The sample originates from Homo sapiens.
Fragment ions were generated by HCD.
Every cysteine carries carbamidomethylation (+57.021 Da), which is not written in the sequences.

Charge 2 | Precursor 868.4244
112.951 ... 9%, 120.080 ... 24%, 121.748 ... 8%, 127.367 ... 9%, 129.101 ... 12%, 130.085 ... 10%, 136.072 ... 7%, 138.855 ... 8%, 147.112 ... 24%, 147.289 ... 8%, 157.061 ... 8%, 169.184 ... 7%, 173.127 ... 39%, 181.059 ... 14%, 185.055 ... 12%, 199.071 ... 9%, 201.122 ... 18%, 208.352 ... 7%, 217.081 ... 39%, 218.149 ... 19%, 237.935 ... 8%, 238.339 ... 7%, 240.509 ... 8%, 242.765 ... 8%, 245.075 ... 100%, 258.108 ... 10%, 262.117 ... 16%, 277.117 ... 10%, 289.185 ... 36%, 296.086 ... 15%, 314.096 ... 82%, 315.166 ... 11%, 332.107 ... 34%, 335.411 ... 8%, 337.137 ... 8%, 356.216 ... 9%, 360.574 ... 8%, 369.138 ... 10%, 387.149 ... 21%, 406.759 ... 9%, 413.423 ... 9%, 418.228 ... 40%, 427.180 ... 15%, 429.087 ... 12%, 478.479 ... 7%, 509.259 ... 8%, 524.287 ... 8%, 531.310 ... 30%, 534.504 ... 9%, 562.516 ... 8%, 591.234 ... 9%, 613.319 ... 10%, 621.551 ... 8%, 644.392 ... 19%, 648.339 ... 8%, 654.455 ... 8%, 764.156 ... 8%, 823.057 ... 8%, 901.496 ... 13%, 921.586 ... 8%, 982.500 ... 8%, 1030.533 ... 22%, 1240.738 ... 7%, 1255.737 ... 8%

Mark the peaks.
147.112 (y1); 218.149 (y2); 289.185 (y3); 418.228 (y4); 531.310 (y5); 644.392 (y6); 901.496 (y8); 1030.533 (y9); 245.075 (b2); 332.107 (b3); 129.101 (y1-18); 130.085 (y1-17); 201.122 (y2-17); 314.096 (b3-18); 427.180 (b4-18); 217.081 (a2); 258.108 (internal-EQ); 262.117 (internal-NF); 277.117 (internal-FE); 315.166 (internal-SLN); 356.216 (internal-ILE); 369.138 (internal-EEQ-18); 387.149 (internal-EEQ); 120.080 (imm(F))

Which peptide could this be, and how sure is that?
DESLNFEEQILEAAK - 0.99

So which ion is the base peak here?
m/z 245.075 is due to b2, that is, the first 2 residues (DE), charge 1+.

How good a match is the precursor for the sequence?
The calculated m/z is 868.4229, so the error is +1.7 ppm.

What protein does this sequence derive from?
Talin-1 (TLN1, Q9Y490), residues 2336 to 2350.